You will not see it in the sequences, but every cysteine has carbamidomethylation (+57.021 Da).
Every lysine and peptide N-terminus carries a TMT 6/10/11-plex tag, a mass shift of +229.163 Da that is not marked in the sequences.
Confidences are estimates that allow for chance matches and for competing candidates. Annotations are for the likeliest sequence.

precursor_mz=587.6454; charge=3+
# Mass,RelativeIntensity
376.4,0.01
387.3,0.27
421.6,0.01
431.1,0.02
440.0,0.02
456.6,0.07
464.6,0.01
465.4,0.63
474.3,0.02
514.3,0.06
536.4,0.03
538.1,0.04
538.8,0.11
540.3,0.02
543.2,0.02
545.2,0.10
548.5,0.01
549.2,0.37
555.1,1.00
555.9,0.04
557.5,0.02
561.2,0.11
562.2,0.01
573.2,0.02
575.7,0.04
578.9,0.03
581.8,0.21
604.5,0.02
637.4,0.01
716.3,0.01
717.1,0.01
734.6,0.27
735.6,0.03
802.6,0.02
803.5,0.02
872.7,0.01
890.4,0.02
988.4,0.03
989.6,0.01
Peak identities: 536.4 = y2 +CK, 734.6 = y4 +PT, 988.4 = y6 +SS(+79.97), 387.3 = b3 2+ +KAD, 803.5 = y5-H3PO4, 538.8 = y8-H3PO4 2+, 578.9 = y8-H2O 2+, 465.4 = b5-H3PO4 2+, 555.1 = p-H3PO4 3+, 581.8 = p-H2O 3+, 735.6 = y4 isotope, 989.6 = y6 isotope
Call: KADSS(+79.97)PTCK [highly likely]; else KADS(+79.97)SPTCK [less likely]
Modified residues: phosphorylation on S5 | Molecular formula: C63[13C]12H129N15[15N]3O25PS | Error: -0.3 ppm | Intensity explained: 70% | Cleavages seen: 3 of 8 | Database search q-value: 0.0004 | Protein match: FXYD domain-containing ion transport regulator (Fxyd7, Q6P8R9) | Residues: 53-61 | Residues whose order the peaks leave open: K1-D3, S4-S5, P6-T7, C8-K9

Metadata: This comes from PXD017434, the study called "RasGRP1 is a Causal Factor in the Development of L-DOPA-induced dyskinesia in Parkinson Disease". Origin (species): Mus musculus. Sample details: material: striatum; treatment: L-DOPA; extract: phosphopeptide enrichment (Fe-NTA). Proteins were proteolysed with trypsin. Instrument = Orbitrap Fusion; fragmentation = CID. Fragment m/z values are accurate only to about 0.5.